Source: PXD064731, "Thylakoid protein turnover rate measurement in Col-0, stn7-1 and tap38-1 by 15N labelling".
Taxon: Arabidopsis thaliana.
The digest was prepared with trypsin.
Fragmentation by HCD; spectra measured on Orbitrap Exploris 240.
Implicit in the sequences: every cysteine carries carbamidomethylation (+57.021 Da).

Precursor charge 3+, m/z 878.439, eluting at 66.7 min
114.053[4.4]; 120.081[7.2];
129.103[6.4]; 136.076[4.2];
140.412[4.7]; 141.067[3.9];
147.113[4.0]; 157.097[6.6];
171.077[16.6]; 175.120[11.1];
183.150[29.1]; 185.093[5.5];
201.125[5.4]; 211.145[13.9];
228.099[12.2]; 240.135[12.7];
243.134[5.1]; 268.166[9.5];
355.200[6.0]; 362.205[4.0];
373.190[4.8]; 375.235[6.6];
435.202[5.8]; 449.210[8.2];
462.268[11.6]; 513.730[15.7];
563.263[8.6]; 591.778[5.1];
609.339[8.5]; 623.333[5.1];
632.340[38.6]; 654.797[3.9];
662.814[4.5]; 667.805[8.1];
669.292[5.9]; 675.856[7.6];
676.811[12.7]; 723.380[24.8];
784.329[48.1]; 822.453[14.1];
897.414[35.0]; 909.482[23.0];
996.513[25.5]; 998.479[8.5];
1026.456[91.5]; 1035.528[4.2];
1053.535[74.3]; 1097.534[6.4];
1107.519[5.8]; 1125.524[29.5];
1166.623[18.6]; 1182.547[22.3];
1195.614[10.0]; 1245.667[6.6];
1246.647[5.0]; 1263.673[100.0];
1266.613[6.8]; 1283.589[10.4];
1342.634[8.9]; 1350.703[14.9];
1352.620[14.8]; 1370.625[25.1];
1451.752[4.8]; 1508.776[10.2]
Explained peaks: 175.12 = y1; 375.24 = y3; 462.27 = y4; 609.34 = y5; 723.38 = y6; 822.45 = y7; 909.48 = y8; 996.51 = y9; 1053.54 = y10; 1166.62 = y11; 1263.67 = y12; 632.34 = y12^2; 1350.70 = y13; 675.86 = y13^2; 1451.75 = y14; 1508.78 = y15; 435.20 = b3; 784.33 = b6; 897.41 = b7; 449.21 = b7^2; 1026.46 = b8; 513.73 = b8^2; 1125.52 = b9; 563.26 = b9^2; 1182.55 = b10; 591.78 = b10^2; 1283.59 = b11; 1370.63 = b12; 1035.53 = y10-18; 1245.67 = y12-18; 1246.65 = y12-17; 623.33 = y12-18^2; 1107.52 = b9-18; 1352.62 = b12-18; 676.81 = b12-18^2; 1097.53 = a9; 1342.63 = a12; 129.10 = int(VG-28); 157.10 = int(VG); 183.15 = int(PL-28); 185.09 = int(SP); 201.13 = int(SL); 211.15 = int(PL); 243.13 = int(IE); 268.17 = int(PLG); 355.20 = int(SPLG); 120.08 = immonium F; 136.08 = immonium Y
Call: RYDSFDIEVGTSPLGSSVNFSSLR (almost certain)
Modifications: none | Cleavages seen: 18 of 23 | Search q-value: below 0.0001 | Measured neutral mass: 2632.295 Da